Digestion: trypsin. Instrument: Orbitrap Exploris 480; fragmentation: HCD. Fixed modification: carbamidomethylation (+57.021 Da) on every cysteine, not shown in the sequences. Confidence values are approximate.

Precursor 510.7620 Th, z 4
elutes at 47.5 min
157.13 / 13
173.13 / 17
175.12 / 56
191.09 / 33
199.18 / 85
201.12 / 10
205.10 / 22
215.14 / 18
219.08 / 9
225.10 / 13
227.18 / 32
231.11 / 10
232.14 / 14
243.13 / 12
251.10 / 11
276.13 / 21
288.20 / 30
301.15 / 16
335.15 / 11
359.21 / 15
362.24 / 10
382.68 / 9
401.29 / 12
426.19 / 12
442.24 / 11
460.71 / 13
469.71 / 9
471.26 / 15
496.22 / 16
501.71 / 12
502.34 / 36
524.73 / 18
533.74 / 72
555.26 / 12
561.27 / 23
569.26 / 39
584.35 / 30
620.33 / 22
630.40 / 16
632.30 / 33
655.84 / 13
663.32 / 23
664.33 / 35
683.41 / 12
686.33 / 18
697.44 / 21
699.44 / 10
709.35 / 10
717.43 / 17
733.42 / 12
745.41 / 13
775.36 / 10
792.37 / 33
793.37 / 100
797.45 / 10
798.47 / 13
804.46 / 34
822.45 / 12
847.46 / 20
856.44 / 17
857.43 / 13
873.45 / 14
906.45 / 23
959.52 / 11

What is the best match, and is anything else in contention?
HSAPAHYSSAGAVSSQTILR (confidence 99%)

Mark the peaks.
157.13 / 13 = none
173.13 / 17 = none
175.12 / 56 = y1
191.09 / 33 = none
199.18 / 85 = none
201.12 / 10 = none
205.10 / 22 = none
215.14 / 18 = none
219.08 / 9 = none
225.10 / 13 = b2
227.18 / 32 = none
231.11 / 10 = none
232.14 / 14 = none
243.13 / 12 = none
251.10 / 11 = none
276.13 / 21 = none
288.20 / 30 = y2
301.15 / 16 = b6^2+
335.15 / 11 = none
359.21 / 15 = none
362.24 / 10 = none
382.68 / 9 = b7^2+
401.29 / 12 = y3
426.19 / 12 = b8^2+
442.24 / 11 = none
460.71 / 13 = b9-18^2+
469.71 / 9 = b9^2+
471.26 / 15 = none
496.22 / 16 = b10-18^2+
501.71 / 12 = none
502.34 / 36 = y4
524.73 / 18 = b11-18^2+
533.74 / 72 = b11^2+
555.26 / 12 = none
561.27 / 23 = none
569.26 / 39 = b12^2+
584.35 / 30 = none
620.33 / 22 = none
630.40 / 16 = y5
632.30 / 33 = none
655.84 / 13 = none
663.32 / 23 = none
664.33 / 35 = none
683.41 / 12 = none
686.33 / 18 = none
697.44 / 21 = none
699.44 / 10 = none
709.35 / 10 = none
717.43 / 17 = y6
733.42 / 12 = none
745.41 / 13 = none
775.36 / 10 = none
792.37 / 33 = none
793.37 / 100 = none
797.45 / 10 = none
798.47 / 13 = none
804.46 / 34 = y7
822.45 / 12 = none
847.46 / 20 = none
856.44 / 17 = none
857.43 / 13 = none
873.45 / 14 = none
906.45 / 23 = none
959.52 / 11 = none

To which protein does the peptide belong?
Putative cuticle protein (BmorCPR105, C0H6U7), residues 72 to 91; it is shared, with other genes numbering 6.